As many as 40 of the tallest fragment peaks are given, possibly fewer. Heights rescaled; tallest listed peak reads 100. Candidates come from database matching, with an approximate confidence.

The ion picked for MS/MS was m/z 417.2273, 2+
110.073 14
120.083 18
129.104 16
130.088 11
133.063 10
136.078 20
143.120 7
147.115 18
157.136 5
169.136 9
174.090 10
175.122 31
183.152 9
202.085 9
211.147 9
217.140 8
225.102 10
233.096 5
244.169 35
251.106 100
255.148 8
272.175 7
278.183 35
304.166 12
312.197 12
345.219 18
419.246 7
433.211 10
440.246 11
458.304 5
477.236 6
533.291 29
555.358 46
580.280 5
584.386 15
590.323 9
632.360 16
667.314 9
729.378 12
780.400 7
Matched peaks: y1 +R 175.122; y2 +P 272.175; y3 +F 419.246; y4 +N 533.291; y5 +V 632.360; b2 +NS 202.085; y2-NH3 255.148; a2 174.090; imm. F 120.083
Leading candidate: NSVNFPR [probable, 90%] / DYPITPK [unlikely, 5%]
Modifications: none
Molecular formula: C36H56N12O11
Mass error: +25.0 ppm
Share of listed intensity explained: 21%
Backbone bonds with an ion: 5 of 6
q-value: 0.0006
Neutral mass: 832.440 Da
Order not fixed by the main ion series: N1-S2

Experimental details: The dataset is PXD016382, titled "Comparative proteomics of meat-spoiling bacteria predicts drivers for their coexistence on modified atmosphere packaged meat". The sample: material: bacterial cells; medium: meat simulation medium; time: exponential growth phase. Protease: trypsin. The spectra come from Q Exactive HF-X, and fragmentation was by HCD.